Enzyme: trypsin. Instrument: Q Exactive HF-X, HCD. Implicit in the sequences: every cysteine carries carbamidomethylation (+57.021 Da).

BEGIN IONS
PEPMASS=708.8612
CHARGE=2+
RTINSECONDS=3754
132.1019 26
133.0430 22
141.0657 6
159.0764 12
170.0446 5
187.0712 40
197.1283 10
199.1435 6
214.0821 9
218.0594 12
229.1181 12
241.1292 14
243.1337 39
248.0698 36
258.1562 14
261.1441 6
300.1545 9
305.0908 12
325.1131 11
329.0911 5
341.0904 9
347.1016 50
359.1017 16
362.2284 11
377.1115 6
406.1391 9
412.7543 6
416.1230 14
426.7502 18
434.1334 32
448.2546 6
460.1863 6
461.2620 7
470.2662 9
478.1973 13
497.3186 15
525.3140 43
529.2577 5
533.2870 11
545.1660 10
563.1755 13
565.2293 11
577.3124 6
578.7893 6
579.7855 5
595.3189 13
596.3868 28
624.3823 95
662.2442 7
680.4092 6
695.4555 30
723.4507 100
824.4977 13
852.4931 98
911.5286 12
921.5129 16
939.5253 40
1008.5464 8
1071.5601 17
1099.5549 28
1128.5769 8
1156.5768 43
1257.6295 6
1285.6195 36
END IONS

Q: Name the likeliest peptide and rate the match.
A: TRGPIVVESCGEI [99%]

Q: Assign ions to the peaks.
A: 132.10 is y1, 133.04 is imm(C(cam)), 159.08 is internal-GE-28, 187.07 is internal-GE, 199.14 is internal-VV, 218.06 is internal-CG, 229.12 is internal-VE, 241.13 is b2-17, 243.13 is y2-18, 248.07 is internal-SC, 258.16 is b2, 261.14 is y2, 300.15 is y3-18, 305.09 is internal-SCG, 329.09 is internal-CGE-18, 347.10 is internal-CGE, 359.10 is internal-ESC-18, 362.23 is b7^2, 377.11 is internal-ESC, 426.75 is b8^2, 434.13 is internal-ESCG, 460.19 is y4-18, 461.26 is b9-18^2, 470.27 is b9^2, 478.20 is y4, 497.32 is a5, 525.31 is b5, 565.23 is y5, 578.79 is b11^2, 596.39 is a6, 624.38 is b6, 695.46 is a7, 723.45 is b7, 824.50 is a8, 852.49 is b8, 911.53 is a9, 921.51 is b9-18, 939.53 is b9, 1071.56 is a10, 1099.55 is b10, 1128.58 is a11, 1156.58 is b11, 1257.63 is a12, 1285.62 is b12

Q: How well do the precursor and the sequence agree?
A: Against the calculated m/z of 708.8612, the error is 0.0 ppm.

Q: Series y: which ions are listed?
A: y1, y2, y4 and y5.

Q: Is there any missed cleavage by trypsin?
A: 1, namely after R2.